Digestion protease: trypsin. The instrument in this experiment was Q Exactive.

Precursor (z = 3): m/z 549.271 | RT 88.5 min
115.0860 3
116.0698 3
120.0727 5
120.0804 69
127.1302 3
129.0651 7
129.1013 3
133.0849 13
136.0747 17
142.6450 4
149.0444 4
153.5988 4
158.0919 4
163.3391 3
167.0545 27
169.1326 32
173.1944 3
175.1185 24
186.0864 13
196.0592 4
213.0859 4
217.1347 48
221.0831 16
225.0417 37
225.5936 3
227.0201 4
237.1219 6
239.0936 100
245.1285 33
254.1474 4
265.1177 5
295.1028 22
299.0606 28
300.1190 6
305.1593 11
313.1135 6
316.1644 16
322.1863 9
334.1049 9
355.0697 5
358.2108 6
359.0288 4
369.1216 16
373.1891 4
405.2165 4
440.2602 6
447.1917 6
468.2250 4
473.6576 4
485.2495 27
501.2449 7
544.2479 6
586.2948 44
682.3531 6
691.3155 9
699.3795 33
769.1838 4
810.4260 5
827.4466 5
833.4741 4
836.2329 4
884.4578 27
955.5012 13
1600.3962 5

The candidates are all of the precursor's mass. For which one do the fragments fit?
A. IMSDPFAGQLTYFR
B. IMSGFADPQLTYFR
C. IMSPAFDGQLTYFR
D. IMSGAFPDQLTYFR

(A)
b and y ions with a match: 12 for A, 7 for B, 8 for C and 7 for D.

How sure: 0.99
Peaks accounted for:
175.12  y1
322.19  y2
485.25  y3
586.29  y4
699.38  y5
827.45  y6
884.46  y7
955.50  y8
245.13  b2
447.19  b4
544.25  b5
691.32  b6
158.09  y1-NH3
305.16  y2-NH3
468.23  y3-NH3
682.35  y5-NH3
810.43  y6-NH3
405.22  y6-H2O^2+
217.13  a2
129.07  internal AG
186.09  internal GQ
213.09  internal DP
237.12  internal TY-CO
265.12  internal TY
300.12  internal SDP
316.16  internal PFA
334.10  internal MSD
373.19  internal PFAG
501.24  internal PFAGQ
120.08  immonium F
136.07  immonium Y